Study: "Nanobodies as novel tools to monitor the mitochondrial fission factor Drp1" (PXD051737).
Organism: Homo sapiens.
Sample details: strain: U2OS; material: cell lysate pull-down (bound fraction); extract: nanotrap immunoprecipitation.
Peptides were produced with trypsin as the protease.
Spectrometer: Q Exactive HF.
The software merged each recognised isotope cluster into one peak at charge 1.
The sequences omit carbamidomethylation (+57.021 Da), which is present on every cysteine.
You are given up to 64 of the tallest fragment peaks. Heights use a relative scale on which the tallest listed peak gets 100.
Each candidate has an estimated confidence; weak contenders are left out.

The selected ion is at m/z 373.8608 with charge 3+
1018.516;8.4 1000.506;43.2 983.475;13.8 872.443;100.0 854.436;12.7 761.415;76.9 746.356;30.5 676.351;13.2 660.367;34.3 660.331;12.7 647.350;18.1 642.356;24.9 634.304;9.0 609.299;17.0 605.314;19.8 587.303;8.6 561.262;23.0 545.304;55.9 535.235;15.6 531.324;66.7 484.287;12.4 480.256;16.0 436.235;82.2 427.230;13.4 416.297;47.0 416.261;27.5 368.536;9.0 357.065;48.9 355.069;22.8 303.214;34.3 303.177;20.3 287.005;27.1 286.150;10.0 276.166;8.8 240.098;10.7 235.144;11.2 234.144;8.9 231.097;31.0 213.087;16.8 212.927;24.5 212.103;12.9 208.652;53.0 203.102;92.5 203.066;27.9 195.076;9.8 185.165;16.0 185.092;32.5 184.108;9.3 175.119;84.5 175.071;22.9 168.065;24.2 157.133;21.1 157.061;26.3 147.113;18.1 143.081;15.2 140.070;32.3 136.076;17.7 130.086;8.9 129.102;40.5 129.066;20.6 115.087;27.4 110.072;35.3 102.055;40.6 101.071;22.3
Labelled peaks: 101.071 imm Q, 102.055 imm E, 175.119 y1, 203.102 a2, 208.652 y3 2+, 213.087 b2-H2O, 231.097 b2, 303.214 y2, 416.297 y3, 436.235 y7-H2O 2+, 531.324 y4, 642.356 y5-H2O, 660.367 y5, 761.415 y6, 872.443 y7-NH3, 1000.506 y8-H2O, 1018.516 y8
Sequences that fit: {"TEQTEDLKR": 0.99}
Mods: none
Calculated monoisotopic mass: 1118.5568 Da
Explained intensity: 48%
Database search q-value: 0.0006
From protein: Serine/threonine-protein phosphatase CPPED1 (CPPED1, Q9BRF8)
Taxon: Homo sapiens
Observed mass: 1118.561 Da